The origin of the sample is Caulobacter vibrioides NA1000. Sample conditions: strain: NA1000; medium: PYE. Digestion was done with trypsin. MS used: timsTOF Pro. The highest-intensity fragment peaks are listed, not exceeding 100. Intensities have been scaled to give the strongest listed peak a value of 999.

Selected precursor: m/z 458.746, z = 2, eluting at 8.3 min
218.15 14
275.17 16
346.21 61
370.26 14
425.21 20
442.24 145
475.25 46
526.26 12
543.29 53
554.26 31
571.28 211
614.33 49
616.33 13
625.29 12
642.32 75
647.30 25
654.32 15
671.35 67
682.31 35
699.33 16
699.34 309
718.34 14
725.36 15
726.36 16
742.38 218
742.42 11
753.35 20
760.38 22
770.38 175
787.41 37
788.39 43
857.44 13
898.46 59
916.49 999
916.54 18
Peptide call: RLGDEAGAK, probability 99%
Calculated monoisotopic mass: 915.4774 Da
Intensity explained: 90%
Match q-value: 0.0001
Taxon: Caulobacter vibrioides
Observed mass: 915.477 Da
Explained peaks: y2 = 218.15, y3 = 275.17, y4 = 346.21, b4-NH3 = 425.21, b4 = 442.24, y5 = 475.25, a5 = 543.29, b5-NH3 = 554.26, b5 = 571.28, a6 = 614.33, b6-NH3 = 625.29, b6 = 642.32, y7 = 647.30, a7 = 671.35, b7-NH3 = 682.31, b7 = 699.34, y8-H2O = 742.38, b8-NH3 = 753.35, y8 = 760.38, b8 = 770.38, precursor = 916.49